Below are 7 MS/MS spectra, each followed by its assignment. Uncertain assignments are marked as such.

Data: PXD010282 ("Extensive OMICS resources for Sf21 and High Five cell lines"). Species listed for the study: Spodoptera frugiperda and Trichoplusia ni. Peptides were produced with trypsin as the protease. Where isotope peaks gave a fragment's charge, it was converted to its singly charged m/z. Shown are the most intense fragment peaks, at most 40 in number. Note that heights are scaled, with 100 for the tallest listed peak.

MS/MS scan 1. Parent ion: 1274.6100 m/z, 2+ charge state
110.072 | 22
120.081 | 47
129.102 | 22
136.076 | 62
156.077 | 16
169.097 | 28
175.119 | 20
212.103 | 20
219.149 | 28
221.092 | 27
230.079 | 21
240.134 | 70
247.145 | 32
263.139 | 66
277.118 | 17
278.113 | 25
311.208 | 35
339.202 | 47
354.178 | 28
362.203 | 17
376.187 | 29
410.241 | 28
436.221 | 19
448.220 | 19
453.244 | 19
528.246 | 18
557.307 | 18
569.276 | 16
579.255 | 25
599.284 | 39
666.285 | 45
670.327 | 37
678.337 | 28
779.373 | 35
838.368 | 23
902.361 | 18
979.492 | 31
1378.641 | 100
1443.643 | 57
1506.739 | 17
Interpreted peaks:
362.203	y3
579.255	y5
666.285	y6
779.373	y7
979.492	y9
247.145	b2
376.187	b3
129.102	y1-H2O
219.149	a2
120.081	immonium F
Assignment: VFEFLNNSNM[Oxidation]NELSLLSGC[Carbamidomethyl]SQK as its M+1 isotope
How sure: 75%
Close rivals: something unlisted (confidence 25%)

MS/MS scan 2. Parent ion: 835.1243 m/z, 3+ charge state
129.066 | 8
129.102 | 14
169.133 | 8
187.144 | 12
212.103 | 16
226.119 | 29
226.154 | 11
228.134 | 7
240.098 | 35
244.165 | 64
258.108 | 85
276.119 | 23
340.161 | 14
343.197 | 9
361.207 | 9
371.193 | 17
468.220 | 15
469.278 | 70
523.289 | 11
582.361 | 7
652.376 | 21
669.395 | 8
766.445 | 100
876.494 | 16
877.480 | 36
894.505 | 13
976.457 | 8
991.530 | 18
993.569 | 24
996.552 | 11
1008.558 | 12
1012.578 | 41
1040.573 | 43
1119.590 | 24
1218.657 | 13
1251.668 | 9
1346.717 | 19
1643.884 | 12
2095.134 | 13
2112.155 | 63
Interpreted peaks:
244.165	y2
469.278	y4
582.361	y5
669.395	y6
766.445	y7
894.505	y8
993.569	y9
2112.155	y19
276.119	b3
1040.573	b10
1251.668	b12
129.102	y1-H2O
226.154	y2-H2O
876.494	y8-H2O
877.480	y8-NH3
1346.717	y12-NH3
2095.134	y19-NH3
258.108	b3-H2O
371.193	b4-H2O
1012.578	a10
212.103	int PN
226.119	int QP
228.134	int QV
340.161	int PNQ
468.220	int PNQQ
523.289	int PTIPN
652.376	int PSRPTI
Assignment: SSTIPSRPTIPNQQVQPSLPQPK as its M+3 isotope
How sure: 99%
Close rivals: none in contention
Calculated monoisotopic mass: 2499.3445 Da

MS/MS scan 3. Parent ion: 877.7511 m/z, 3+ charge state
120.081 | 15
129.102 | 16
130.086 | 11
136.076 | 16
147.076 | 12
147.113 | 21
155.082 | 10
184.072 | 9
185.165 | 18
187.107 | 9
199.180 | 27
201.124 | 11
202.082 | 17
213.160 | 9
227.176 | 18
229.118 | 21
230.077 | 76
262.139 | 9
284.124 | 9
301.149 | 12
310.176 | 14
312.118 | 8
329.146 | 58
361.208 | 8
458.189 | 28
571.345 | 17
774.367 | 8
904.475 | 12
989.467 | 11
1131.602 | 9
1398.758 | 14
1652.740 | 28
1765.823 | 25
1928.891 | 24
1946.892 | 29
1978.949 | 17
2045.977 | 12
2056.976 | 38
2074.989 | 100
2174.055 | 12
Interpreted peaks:
147.113	y1
310.176	y2
989.467	y17++
2074.989	y18
2174.055	y19
230.077	b2
329.146	b3
458.189	b4
129.102	y1-H2O
130.086	y1-NH3
147.076	y2-NH3++
2056.976	y18-H2O
312.118	b3-NH3
202.082	a2
301.149	a3
187.107	int VS
199.180	int LL-CO
201.124	int SL
227.176	int LL
229.118	int VE
136.076	immonium Y
Assignment: NDVEVPPAVSSLGYLLEEEELYK plus a calcium ion in place of two protons (+37.947 Da), site not determined
How sure: 40%
Close rivals: something unlisted (confidence 60%)

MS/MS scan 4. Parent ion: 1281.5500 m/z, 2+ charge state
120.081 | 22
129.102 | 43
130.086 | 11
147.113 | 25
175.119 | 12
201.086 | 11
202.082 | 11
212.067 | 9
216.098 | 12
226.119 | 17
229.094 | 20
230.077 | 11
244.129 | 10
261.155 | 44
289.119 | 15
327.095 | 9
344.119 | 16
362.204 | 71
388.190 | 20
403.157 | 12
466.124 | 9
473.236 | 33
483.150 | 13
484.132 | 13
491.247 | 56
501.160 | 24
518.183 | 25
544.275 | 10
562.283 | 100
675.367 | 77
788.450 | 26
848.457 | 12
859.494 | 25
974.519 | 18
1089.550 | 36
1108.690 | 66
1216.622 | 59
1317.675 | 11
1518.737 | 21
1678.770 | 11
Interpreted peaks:
147.113	y1
261.155	y2
362.204	y3
491.247	y4
562.283	y5
675.367	y6
788.450	y7
859.494	y8
974.519	y9
1089.550	y10
1518.737	y14
1678.770	y15
403.157	b4
518.183	b5
129.102	y1-H2O
130.086	y1-NH3
244.129	y2-NH3
473.236	y4-H2O
544.275	y5-H2O
501.160	b5-NH3
201.086	int AE
202.082	int SN
216.098	int TN
229.094	int NN
230.077	int ND
344.119	int NND
120.081	immonium F
Assignment: SSNNDFDTC[Carbamidomethyl]SDNIDDALLAETNK as its M+3 isotope
How sure: 99%
Close rivals: none in contention
Calculated monoisotopic mass: 2558.0715 Da

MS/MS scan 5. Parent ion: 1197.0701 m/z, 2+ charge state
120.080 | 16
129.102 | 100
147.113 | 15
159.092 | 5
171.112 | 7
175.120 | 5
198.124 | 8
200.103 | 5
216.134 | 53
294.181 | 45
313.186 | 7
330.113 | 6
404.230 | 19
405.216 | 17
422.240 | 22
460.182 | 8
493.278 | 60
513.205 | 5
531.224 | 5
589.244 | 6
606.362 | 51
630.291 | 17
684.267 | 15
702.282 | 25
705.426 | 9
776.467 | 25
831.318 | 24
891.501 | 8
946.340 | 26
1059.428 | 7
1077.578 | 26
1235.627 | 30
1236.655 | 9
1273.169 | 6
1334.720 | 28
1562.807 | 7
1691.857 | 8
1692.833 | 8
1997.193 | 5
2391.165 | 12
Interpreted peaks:
147.113	y1
294.181	y2
422.240	y3
493.278	y4
606.362	y5
705.426	y6
776.467	y7
891.501	y8
1077.578	y9
1235.627	y11
1334.720	y12
1562.807	y14
1691.857	y15
702.282	b6
831.318	b7
946.340	b8
1059.428	b9
129.102	y1-H2O
404.230	y3-H2O
405.216	y3-NH3
684.267	b6-H2O
330.113	a3
171.112	int AV
198.124	int SK-H2O
200.103	int AQ
216.134	int SK
313.186	int LAQ
460.182	int SAWD
120.080	immonium F
159.092	immonium W
Assignment: C[Pyro-carbamidomethyl]DVSKEEDIVSAWDAVLAQFK
How sure: 70%
Close rivals: something unlisted (confidence 30%)

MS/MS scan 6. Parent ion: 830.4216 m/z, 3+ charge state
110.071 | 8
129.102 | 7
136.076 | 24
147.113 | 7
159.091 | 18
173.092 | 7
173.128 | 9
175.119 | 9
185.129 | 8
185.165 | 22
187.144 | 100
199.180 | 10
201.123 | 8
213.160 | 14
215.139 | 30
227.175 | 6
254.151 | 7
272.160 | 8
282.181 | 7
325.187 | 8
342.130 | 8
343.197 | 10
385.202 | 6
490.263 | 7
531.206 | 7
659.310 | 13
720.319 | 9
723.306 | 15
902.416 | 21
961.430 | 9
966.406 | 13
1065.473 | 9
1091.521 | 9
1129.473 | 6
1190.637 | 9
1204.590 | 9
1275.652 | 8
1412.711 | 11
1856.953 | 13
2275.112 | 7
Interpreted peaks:
147.113	y1
490.263	y4
1091.521	y10
1275.652	y12
1412.711	y13
1856.953	y17
2275.112	y21
215.139	b2
129.102	y1-H2O
187.144	a2
173.128	int LS-CO
185.129	int AL
201.123	int LS
282.181	int PAL
110.071	immonium H
136.076	immonium Y
Assignment: TLSTTEPALYHALTSGLNESQQK
How sure: 90%
Close rivals: none in contention
Calculated monoisotopic mass: 2488.2445 Da; Precursor error: -0.6 ppm; Termini: one end was not made by the enzyme

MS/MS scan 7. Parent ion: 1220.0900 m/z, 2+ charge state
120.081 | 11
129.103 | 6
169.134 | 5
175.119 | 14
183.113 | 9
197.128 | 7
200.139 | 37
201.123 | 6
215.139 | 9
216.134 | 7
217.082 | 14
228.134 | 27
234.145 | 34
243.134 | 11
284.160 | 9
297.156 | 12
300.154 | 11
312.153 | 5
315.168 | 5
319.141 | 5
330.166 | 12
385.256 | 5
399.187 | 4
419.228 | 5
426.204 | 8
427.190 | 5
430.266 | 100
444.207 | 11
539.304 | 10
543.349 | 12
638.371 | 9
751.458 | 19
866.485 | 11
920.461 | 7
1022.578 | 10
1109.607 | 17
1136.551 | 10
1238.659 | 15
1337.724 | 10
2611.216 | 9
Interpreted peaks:
234.145	y2
430.266	y4
543.349	y5
920.461	y8
1136.551	y10
228.134	b2
315.168	b3
444.207	b4
129.103	y1-H2O
216.134	y2-H2O
297.156	b3-H2O
426.204	b4-H2O
200.139	a2
169.134	int PV-CO
183.113	int IS-H2O
197.128	int PV
201.123	int IS
215.139	int EL-CO
217.082	int SE
243.134	int EL
284.160	int PVS
312.153	int ISE-H2O
330.166	int ISE
120.081	immonium F
Assignment: NISELSLDESNVTDFDDIPVSK as its M+2 isotope
How sure: 90%
Close rivals: none in contention
Calculated monoisotopic mass: 2436.1544 Da